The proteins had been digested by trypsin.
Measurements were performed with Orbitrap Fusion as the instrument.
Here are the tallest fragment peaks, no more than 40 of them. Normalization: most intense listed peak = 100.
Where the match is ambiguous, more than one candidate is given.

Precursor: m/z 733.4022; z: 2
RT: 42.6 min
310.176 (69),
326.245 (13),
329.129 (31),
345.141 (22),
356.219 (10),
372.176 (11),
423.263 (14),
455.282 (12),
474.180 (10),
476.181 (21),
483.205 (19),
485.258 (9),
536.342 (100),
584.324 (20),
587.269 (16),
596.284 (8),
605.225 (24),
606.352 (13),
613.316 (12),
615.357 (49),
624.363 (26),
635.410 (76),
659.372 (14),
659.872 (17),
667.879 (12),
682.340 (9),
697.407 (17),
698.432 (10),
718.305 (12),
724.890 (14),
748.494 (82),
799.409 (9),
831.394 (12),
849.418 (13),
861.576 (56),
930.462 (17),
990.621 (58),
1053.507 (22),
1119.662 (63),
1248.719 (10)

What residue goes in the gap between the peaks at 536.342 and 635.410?
A residue mass of 99.068, that of valine (V), matches the observed gap of 99.068.

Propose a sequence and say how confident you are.
1) MSQEELLVLIYK	99%

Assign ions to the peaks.
310.176 is y2, 326.245 is internal-LLV, 329.129 is b3-18, 345.141 is internal-SQE, 356.219 is internal-ELL, 372.176 is internal-EEL, 423.263 is y3, 455.282 is internal-ELLV, 474.180 is internal-SQEE, 476.181 is b4, 485.258 is internal-EELL, 536.342 is y4, 605.225 is b5, 615.357 is y10-18^2, 624.363 is y10^2, 635.410 is y5, 659.372 is y11-17^2, 659.872 is y11-17^2 iso1, 667.879 is y11^2, 718.305 is b6, 724.890 is precursor-17^2, 748.494 is y6, 831.394 is b7, 861.576 is y7, 930.462 is b8, 990.621 is y8, 1119.662 is y9

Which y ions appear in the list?
y2, y3, y4, y5, y6, y7, y8, y9, y10 and y11.